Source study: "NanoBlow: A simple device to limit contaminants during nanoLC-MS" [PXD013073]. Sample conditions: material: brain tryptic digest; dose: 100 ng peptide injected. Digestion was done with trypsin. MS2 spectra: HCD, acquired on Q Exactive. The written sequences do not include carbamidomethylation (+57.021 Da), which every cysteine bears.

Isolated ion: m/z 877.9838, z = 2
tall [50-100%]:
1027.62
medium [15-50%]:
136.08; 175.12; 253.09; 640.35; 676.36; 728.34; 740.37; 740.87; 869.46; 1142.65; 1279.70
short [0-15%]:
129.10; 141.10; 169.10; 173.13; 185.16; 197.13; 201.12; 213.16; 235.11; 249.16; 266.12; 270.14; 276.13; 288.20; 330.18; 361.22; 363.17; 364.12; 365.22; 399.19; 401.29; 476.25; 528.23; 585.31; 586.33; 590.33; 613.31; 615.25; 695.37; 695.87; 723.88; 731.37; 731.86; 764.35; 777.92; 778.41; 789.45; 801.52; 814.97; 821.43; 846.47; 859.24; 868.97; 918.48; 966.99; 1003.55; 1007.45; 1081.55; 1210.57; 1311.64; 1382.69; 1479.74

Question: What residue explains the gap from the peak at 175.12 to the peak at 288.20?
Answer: Gap of 113.08 observed, consistent with residue mass 113.08 for leucine or isoleucine (L/I).

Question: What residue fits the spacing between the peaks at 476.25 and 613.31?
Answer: The match is histidine (H): gap 137.06, residue mass 137.06.

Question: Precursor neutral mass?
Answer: It comes to 1753.953 Da, via (m/z − 1.00728) × 2.

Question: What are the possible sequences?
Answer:
- LSFQHDPETSVLILR | near certain, 99%

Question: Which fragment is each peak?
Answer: a2+ at 173.13, y1+ at 175.12, internal-VL-CO at 185.16, b2+ at 201.12, internal-VL at 213.16, internal-SF at 235.11, internal-HD at 253.09, internal-QH at 266.12, internal-FQ at 276.13, y2+ at 288.20, b3-H2O+ at 330.18, internal-SFQ at 363.17, y3+ at 401.29, b4+ at 476.25, a5+ at 585.31, b5+ at 613.31, y11++ at 640.35, y12-H2O++ at 695.37, y12-NH3++ at 695.87, b6+ at 728.34, y13++ at 777.92, y13++ 13C at 778.41, y7+ at 801.52, y14++ at 821.43, prec-H2O++ at 868.97, prec-NH3++ at 869.46, y9+ at 1027.62, y10+ at 1142.65, y11+ at 1279.70

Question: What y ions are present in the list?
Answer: y1, y2, y3, y7, y9, y10, y11, y13 and y14.

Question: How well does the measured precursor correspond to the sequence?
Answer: Computed m/z 877.9754, giving +9.5 ppm error.